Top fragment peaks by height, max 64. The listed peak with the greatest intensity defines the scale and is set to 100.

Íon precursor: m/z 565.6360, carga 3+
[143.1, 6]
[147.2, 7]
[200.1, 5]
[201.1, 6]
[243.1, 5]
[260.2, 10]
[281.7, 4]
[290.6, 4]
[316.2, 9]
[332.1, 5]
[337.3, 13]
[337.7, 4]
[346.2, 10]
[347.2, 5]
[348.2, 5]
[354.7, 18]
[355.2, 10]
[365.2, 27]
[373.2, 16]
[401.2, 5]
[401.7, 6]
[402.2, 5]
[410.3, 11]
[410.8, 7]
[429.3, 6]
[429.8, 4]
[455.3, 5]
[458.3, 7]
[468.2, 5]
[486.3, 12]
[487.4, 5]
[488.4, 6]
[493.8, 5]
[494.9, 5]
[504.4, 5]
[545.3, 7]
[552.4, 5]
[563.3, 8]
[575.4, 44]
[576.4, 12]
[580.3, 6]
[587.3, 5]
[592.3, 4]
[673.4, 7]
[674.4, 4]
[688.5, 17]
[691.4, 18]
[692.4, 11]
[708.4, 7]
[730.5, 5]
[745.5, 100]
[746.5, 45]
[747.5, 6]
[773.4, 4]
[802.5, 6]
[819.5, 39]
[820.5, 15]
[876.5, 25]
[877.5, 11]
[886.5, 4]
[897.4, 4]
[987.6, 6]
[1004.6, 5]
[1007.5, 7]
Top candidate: NLHPTQQMGISDLLK
Match confidence: 0.99
Could also be: none
Calculated mass: 1693.8821 Da
Precursor mass error: +2.4 ppm
Bond coverage: 10 of 14
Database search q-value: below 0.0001
Measured neutral mass: 1693.886 Da
Marked peaks: 147.2 y1; 200.1 a2; 260.2 y2; 337.3 a3; 346.2 b6(2+); 365.2 b3; 373.2 y3 or y7(2+); 410.3 b7(2+); 488.4 y4; 504.4 b9(2+); 545.3 b5-18; 563.3 b5; 575.4 y5; 576.4 y5 M+1; 673.4 b6-18; 688.5 y6; 691.4 b6; 692.4 b6 M+1; 745.5 y7; 746.5 y7 M+1; 819.5 b7; 820.5 b7 M+1; 876.5 y8; 877.5 y8 M+1; 987.6 y9-17; 1004.6 y9; 1007.5 b9

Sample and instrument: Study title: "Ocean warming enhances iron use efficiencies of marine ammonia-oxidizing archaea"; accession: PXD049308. This one is from Nitrosopumilus maritimus SCM1. Conditions of this sample: strain: SCM1; material: whole cells; medium: trace metal clean medium with 1 mM ammonia. Digest: trypsin. Tandem mass spectra were obtained on Orbitrap Fusion. Fragment m/z values are accurate only to about 0.5.